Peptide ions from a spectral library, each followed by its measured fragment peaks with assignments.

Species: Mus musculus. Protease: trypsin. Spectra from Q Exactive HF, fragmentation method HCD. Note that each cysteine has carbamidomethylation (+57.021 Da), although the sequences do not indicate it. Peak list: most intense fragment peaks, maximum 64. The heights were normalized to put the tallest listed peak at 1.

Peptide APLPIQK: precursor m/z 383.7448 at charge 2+
	56.050 : 0.03
	60.045 : 0.06
	69.070 : 0.05
	70.066 : 0.52 imm P
	72.081 : 0.20
	84.045 : 0.06 imm Q-NH3
	84.081 : 0.19 imm K-NH3
	86.097 : 1.00 imm L/I
	101.071 : 0.13 imm Q
	102.055 : 0.06
	104.054 : 0.03
	110.071 : 0.10
	120.081 : 0.36
	129.066 : 0.10
	129.102 : 0.20 y(1)-H2O
	130.086 : 0.10 y(1)-NH3
	136.076 : 0.18
	141.102 : 0.33 a(2)
	147.113 : 0.23 y(1)
	158.092 : 0.03
	169.097 : 0.42 b(2)
	169.133 : 0.03
	173.129 : 0.05
	175.118 : 0.11
	180.101 : 0.05
	183.149 : 0.50 int(PL-CO)
	183.167 : 0.04
	185.164 : 0.09
	195.088 : 0.03
	197.129 : 0.04
	201.123 : 0.06
	211.144 : 0.26 int(PL)
	211.818 : 0.05
	240.134 : 0.04
	242.150 : 0.03 int(IQ)
	243.158 : 0.08 y(4)++
	249.159 : 0.06
	257.160 : 0.08 y(2)-H2O
	258.112 : 0.03
	258.145 : 0.09 y(2)-NH3
	260.113 : 0.03
	275.172 : 0.15 y(2)
	275.203 : 0.03
	282.181 : 0.04 b(3)
	294.182 : 0.03
	301.188 : 0.03
	303.955 : 0.03
	316.517 : 0.03
	338.183 : 0.04
	339.203 : 0.14 int(PIQ)
	342.183 : 0.06
	348.226 : 0.28 y(6)++
	353.681 : 0.35
	354.177 : 0.16
	357.214 : 0.04
	374.690 : 0.05
	375.185 : 0.04
	388.256 : 0.05 y(3)
	435.236 : 0.05
	485.308 : 0.56 y(4)
	492.223 : 0.05
	546.297 : 0.03
	598.391 : 0.12 y(5)
	599.386 : 0.03
Confidence in the match: 99%

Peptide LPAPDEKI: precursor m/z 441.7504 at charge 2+
	70.066 : 0.44 imm P
	72.082 : 0.09
	84.045 : 0.08 imm E-H2O
	84.081 : 0.19 imm K-NH3
	86.091 : 0.02
	86.097 : 1.00 imm L/I
	86.103 : 0.03
	101.071 : 0.04
	102.056 : 0.04 imm E
	104.053 : 0.05
	115.087 : 0.03
	120.081 : 0.05
	129.102 : 0.32
	130.050 : 0.29
	130.087 : 0.03
	132.102 : 0.08 y(1)
	136.076 : 0.08
	141.102 : 0.25 int(PA-CO)
	147.077 : 0.35
	147.113 : 0.06
	157.134 : 0.07
	169.097 : 0.36 int(PA)
	169.133 : 0.14
	183.149 : 0.17 a(2)
	197.164 : 0.03
	211.144 : 0.16 b(2)
	211.818 : 0.04
	213.087 : 0.04 int(PD)
	217.137 : 0.08
	240.134 : 0.12 int(EK-H2O)
	258.145 : 0.05 int(EK)
	260.161 : 0.03
	260.198 : 0.07 y(2)
	262.152 : 0.02
	276.156 : 0.04
	282.182 : 0.06 b(3)
	301.163 : 0.12 y(5)++
	310.656 : 0.02
	328.668 : 0.03
	342.129 : 0.11 int(PDE)
	357.215 : 0.02
	362.134 : 0.03
	371.228 : 0.06 y(3)-H2O
	376.695 : 0.03 y(7)-NH3++
	381.177 : 0.05 int(PAPD)
	385.157 : 0.02
	385.209 : 0.33 y(7)++
	389.240 : 0.11 y(3)
	407.196 : 0.02
	413.169 : 0.04 int(APDE)
	426.247 : 0.04
	453.245 : 0.04
	470.228 : 0.09 int(PDEK)
	488.238 : 0.03
	504.266 : 0.02 y(4)
	510.220 : 0.04 int(PAPDE)
	523.300 : 0.05
	541.263 : 0.04
	601.320 : 0.29 y(5)
	621.327 : 0.03
	636.302 : 0.03
	638.317 : 0.03 int(PAPDEK)
	672.356 : 0.09 y(6)
	769.409 : 0.04 y(7)
Confidence in the match: 99%

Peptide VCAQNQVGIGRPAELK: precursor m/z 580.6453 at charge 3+
	120.081 : 0.34
	129.102 : 0.69 y(1)-H2O
	130.086 : 0.16 y(1)-NH3
	133.043 : 0.11 imm C(cam)
	143.118 : 0.13
	147.112 : 0.23 y(1)
	169.097 : 0.18
	175.118 : 0.18
	183.076 : 0.08
	200.102 : 0.21
	204.080 : 0.20
	219.150 : 0.46
	232.110 : 0.22 a(2)
	240.133 : 0.22
	243.079 : 0.24
	243.108 : 0.17
	247.144 : 0.18
	260.106 : 0.46 b(2)
	260.196 : 0.47 y(2)
	288.202 : 0.30
	303.958 : 0.12
	314.674 : 0.16
	342.178 : 0.10 int(NQV)
	360.133 : 0.10 int(CAQ)
	417.244 : 0.12
	442.202 : 0.10 int(AQNQ)
	466.224 : 0.10
	470.782 : 0.18 y(9)++
	492.743 : 0.13
	520.315 : 0.13 y(10)++
	545.304 : 0.95
	547.623 : 0.09 y(15)+++
	557.331 : 0.13 y(5)
	628.344 : 0.63
	641.369 : 0.26 y(12)++
	684.287 : 0.09 b(6)-NH3
	692.339 : 0.60
	696.395 : 0.08 y(6)-NH3
	696.883 : 0.20 y(13)-NH3++
	697.384 : 0.23 y(13)-NH3++ 13C
	705.394 : 0.20 y(13)++
	713.421 : 0.09 y(6)
	727.410 : 0.20
	740.912 : 0.51 y(14)++
	741.416 : 0.57 y(14)++ 13C
	750.397 : 0.36
	770.461 : 0.35 y(7)
	771.451 : 0.09
	791.407 : 0.11
	794.446 : 0.09
	820.933 : 0.25 y(15)++
	871.496 : 0.23
	923.552 : 0.10
	930.430 : 0.17
	931.421 : 0.14
	940.556 : 1.00 y(9)
	948.441 : 0.13
	1022.540 : 0.11
	1039.631 : 0.36 y(10)
	1167.665 : 0.09 y(11)
	1204.616 : 0.09
	1221.624 : 0.09
	1240.631 : 0.08
	1281.717 : 0.15 y(12)
Confidence in the match: 99%